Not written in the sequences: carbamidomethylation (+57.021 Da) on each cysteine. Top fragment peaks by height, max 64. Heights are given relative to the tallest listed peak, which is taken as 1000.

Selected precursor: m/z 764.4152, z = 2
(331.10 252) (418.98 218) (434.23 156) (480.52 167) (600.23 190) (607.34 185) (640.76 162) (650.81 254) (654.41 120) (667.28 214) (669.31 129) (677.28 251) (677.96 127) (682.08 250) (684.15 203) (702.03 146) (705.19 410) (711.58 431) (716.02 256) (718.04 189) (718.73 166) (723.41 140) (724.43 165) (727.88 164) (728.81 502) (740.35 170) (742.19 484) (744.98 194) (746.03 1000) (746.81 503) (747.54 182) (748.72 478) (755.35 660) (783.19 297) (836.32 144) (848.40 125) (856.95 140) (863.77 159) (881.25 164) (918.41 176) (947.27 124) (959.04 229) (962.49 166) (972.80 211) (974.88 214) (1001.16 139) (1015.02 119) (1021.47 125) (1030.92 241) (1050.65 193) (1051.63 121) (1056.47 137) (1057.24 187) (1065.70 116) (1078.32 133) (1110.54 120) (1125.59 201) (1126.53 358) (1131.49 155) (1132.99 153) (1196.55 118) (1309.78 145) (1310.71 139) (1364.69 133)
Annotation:
607.34,y5
755.35,precursor-18^2+
848.40,y8
962.49,y9
1050.65,b10
1051.63,b10 isotope
1125.59,y10
1309.78,y12
1364.69,b13-17
First choice: FAALYNAVAEIFAK
How sure: 90%
Modifications: none
Backbone bonds with an ion: 6 of 13
Observed mass: 1526.816 Da
Residues the ladder does not order: F1-A2, A3-L4, A7-A9, I11-K14

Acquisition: The sample under study is from Ceratopteris richardii. Experimental condition: run type: fraction series; material: frond extract; extract: native extract, size exclusion chromatography. The sample was digested using trypsin. Instrument for these spectra: Orbitrap Fusion. Expect fragment mass errors of up to 0.5 m/z.